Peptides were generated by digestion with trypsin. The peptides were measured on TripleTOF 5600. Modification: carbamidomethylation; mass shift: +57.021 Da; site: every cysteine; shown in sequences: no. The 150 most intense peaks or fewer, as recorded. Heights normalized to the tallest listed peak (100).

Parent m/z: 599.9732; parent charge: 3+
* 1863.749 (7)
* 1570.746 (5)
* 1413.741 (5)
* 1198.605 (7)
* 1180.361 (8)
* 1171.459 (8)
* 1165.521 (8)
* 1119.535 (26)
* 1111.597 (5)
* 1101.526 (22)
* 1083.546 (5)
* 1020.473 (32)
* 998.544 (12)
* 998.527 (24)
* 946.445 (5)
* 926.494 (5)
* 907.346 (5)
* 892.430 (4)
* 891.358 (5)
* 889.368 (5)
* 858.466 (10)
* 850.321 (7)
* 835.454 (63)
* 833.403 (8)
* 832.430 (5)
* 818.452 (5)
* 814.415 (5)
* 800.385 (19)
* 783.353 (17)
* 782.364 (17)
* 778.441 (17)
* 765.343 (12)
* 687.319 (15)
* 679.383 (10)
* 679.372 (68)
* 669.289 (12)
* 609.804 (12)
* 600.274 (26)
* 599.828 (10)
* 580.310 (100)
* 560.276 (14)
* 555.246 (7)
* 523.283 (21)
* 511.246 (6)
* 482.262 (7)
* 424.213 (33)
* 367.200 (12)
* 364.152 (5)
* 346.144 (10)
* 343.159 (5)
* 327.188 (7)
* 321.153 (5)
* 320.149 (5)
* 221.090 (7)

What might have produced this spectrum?
LNDWASIYGVVGVGYGK
Confidence in the match: 0.99

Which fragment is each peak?
y3 367.200
y4 424.213
y5 523.283
y6 580.310
y7 679.383
y8 778.441
y9 835.454
y10 998.527
y11 1111.597
y12 1198.605
y15 1570.746
b3 343.159
b6 687.319
b7 800.385
b9 1020.473
b10 1119.535
y9-17 818.452
b4-18 511.246
b6-18 669.289
b7-18 782.364
b7-17 783.353
b8-17 946.445
b10-18 1101.526
b14-18 1413.741
int(YG) 221.090

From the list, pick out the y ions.
y3, y4, y5, y6, y7, y8, y9, y10, y11, y12 and y15.

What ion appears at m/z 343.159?
m/z: 343.159 | Ion: b3 | Description: the first 3 residues (LND), charge 1+